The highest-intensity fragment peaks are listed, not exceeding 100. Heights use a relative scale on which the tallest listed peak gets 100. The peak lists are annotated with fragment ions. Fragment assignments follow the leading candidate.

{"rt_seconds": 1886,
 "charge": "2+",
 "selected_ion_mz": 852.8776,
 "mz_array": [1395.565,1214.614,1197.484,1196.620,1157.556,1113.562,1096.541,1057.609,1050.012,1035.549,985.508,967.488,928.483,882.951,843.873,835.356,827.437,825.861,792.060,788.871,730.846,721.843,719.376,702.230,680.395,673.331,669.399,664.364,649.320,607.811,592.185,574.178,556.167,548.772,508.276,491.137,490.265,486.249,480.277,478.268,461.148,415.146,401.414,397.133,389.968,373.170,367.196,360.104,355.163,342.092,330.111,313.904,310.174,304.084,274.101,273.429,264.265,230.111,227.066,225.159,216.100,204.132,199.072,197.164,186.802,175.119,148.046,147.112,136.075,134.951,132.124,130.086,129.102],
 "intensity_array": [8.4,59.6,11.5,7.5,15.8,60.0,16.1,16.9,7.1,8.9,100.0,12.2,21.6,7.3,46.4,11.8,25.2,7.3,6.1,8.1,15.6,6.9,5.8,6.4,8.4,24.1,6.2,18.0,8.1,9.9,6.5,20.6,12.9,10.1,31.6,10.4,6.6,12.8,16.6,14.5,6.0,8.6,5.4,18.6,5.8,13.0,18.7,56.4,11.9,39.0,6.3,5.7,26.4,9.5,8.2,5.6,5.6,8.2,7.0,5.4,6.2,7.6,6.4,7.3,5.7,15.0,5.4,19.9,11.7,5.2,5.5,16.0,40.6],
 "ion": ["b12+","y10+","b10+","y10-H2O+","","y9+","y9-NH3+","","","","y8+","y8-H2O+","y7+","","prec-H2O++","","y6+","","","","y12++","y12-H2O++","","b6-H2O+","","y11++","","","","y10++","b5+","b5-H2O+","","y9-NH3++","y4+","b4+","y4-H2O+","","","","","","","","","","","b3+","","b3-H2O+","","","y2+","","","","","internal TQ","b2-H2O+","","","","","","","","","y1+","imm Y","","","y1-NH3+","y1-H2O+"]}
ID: EDDMTQGTYRPTYK 0.99
Molecular formula: C72H109N19O27S
Matched intensity: 66%
Bonds covered: 10 of 13
Neutral mass: 1703.741 Da

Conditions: The sample comes from Maribacter sp. MAR_2009_72. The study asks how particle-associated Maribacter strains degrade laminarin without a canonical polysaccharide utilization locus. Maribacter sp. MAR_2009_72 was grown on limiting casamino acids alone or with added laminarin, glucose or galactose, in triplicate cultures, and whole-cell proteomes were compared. Conditions of this sample: strain: MAR_2009_72 (DSM 29384); material: cells; medium: HaHa_100V with 0.3 g/L casamino acids; treatment: galactose; dose: 2 g/L; time: harvest at OD600 0.25. The digest was prepared with trypsin. Fragment spectra were generated by HCD and measured on Q Exactive HF.